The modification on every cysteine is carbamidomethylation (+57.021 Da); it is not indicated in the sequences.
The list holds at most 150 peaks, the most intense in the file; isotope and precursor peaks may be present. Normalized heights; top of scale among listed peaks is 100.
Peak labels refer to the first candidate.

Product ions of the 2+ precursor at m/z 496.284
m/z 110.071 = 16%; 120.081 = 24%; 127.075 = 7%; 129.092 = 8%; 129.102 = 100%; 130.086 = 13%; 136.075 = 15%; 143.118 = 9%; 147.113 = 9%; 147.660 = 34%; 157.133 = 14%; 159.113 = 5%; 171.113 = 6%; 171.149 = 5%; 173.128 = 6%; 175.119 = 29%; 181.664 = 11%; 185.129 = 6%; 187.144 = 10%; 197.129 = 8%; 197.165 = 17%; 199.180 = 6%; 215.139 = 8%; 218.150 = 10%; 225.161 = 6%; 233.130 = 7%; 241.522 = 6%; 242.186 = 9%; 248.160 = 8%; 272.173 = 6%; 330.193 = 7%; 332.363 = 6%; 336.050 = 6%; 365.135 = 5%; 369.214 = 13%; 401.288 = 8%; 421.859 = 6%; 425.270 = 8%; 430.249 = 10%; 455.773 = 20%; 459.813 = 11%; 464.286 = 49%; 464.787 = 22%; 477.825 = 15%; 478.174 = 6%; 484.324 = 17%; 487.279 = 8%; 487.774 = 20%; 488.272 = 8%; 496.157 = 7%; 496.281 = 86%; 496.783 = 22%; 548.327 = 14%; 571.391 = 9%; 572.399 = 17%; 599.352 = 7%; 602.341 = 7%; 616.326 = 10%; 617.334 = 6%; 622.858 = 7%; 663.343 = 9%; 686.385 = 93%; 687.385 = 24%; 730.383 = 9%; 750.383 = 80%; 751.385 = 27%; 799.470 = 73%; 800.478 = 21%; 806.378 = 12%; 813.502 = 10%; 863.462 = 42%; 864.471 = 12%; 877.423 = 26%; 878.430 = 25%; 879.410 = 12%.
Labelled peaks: y1 +R at 175.119 | y4 +LLM[Oxidation] at 548.327 | y5 +D at 663.343 | y6 +S at 750.383 | y7 +L at 863.462 | b2 +KL at 242.186 | y4-CH4SO at 484.324 | y5-CH4SO at 599.352 | y6-CH4SO at 686.385 | y7-CH4SO at 799.470 | b2-NH3 at 225.161 | precursor-CH4SO^2+ at 464.286 | precursor-H2O^2+ at 487.279 | precursor-NH3^2+ at 487.774 | precursor^2+ at 496.281 | precursor-CH4SO^2+ M+1 at 464.787 | precursor-NH3^2+ M+1 at 488.272 | precursor^2+ M+1 at 496.783 | y6-CH4SO M+1 at 687.385 | y6 M+1 at 751.385 | y7-CH4SO M+1 at 800.478 | y7 M+1 at 864.471
Assignment: KLSDLLM[Oxidation]R
Certainty: confident
Modified residues: oxidation on M7
Theoretical neutral mass: 990.5532 Da
Neutral mass: 990.553 Da

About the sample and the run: The sample was obtained from Mycobacterium tuberculosis H37Rv. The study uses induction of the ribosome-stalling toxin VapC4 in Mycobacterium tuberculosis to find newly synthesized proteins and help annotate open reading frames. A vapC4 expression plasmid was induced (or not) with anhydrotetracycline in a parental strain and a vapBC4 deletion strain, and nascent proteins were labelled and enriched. The peptides result from digestion with trypsin. Analysis was carried out on Orbitrap Eclipse.